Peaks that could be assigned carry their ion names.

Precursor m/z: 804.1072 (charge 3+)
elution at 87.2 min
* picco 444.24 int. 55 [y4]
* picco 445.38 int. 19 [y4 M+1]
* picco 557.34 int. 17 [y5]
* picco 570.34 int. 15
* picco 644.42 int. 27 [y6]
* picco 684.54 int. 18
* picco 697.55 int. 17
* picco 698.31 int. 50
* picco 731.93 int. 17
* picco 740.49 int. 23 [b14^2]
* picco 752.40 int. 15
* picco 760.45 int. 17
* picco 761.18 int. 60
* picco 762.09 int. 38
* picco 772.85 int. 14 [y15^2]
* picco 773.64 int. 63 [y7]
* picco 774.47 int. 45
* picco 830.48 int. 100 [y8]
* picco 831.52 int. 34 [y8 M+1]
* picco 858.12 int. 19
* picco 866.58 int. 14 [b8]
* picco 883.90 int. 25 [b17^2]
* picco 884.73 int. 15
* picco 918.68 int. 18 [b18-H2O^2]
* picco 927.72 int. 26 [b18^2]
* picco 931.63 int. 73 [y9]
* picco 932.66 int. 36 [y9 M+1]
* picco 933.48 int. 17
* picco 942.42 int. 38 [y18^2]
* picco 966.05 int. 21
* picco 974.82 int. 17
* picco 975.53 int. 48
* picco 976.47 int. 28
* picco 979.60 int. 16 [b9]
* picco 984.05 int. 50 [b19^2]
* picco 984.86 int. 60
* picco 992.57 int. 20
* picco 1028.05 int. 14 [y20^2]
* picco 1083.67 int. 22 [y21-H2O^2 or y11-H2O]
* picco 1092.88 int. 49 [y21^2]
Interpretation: LLEGDPLKIDQSGLTGESLPVTK (almost certain)
Elemental formula: C106H180N26O37
Intensity explained: 58%
Bonds covered: 11 of 22
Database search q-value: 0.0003

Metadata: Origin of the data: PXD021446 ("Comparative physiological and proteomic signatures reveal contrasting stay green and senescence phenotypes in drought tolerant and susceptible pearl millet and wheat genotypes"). The study's record names Triticum aestivum and [Pennisetum] glaucum subsp. monodii. The sample: extract: total protein, SDS-PAGE pre-fractionated, in-gel tryptic digest. The protease used was trypsin. The mass spectrometer used was LTQ Orbitrap Elite, with CID as the fragmentation method. Fragment m/z values are accurate only to about 0.5.